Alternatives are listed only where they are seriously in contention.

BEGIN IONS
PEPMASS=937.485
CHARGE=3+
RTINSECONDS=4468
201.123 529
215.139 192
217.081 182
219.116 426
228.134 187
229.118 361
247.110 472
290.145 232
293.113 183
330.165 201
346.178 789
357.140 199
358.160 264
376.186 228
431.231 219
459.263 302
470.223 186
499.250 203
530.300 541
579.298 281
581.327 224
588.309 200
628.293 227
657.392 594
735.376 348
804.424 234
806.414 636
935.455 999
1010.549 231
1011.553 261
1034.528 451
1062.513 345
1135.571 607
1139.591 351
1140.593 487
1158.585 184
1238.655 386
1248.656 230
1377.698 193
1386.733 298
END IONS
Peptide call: M(ox)VVLAPSSVQELYELTVEAFNIADR [99%]
Mods: oxidation on M1 | Matched intensity: 58% | Bonds covered: 13 of 24 | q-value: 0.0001 | Precursor neutral mass: 2809.433 Da
Assigned peaks: 201.123 (int. TV), 215.139 (int. LT), 219.116 (a(2)), 228.134 (int. VQ), 247.110 (b(2)), 290.145 (y(2)), 293.113 (int. YE), 346.178 (b(3)), 459.263 (b(4)), 499.250 (int. PSSVQ), 530.300 (b(5)), 588.309 (y(5)), 628.293 (int. PSSVQE), 735.376 (y(6)), 806.414 (y(7)), 935.455 (y(8)), 1034.528 (y(9)), 1135.571 (y(10)), 1248.656 (y(11)), 1377.698 (y(12))
Probably mixed in: IDTSAFVESTLQSAYIK [z=2] - 229.118 (b(2)), 330.165 (b(3)), 581.327 (y(5)), 1010.549 (y(9)), 1139.591 (y(10)), 1238.655 (y(11))

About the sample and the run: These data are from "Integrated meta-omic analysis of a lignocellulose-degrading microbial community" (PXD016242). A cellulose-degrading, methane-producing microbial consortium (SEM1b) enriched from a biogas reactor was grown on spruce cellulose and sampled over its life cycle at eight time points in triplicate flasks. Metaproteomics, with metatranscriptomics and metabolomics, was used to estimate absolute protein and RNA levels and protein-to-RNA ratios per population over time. The sample: organism: SEM1b microbial consortium (Ruminiclostridium thermocellum, Coprothermobacter proteolyticus, Methanothermobacter thermautotrophicus and others); material: cells from culture; medium: spruce cellulose medium; time: 18 h. The digestion used trypsin. These are HCD spectra acquired on Q Exactive.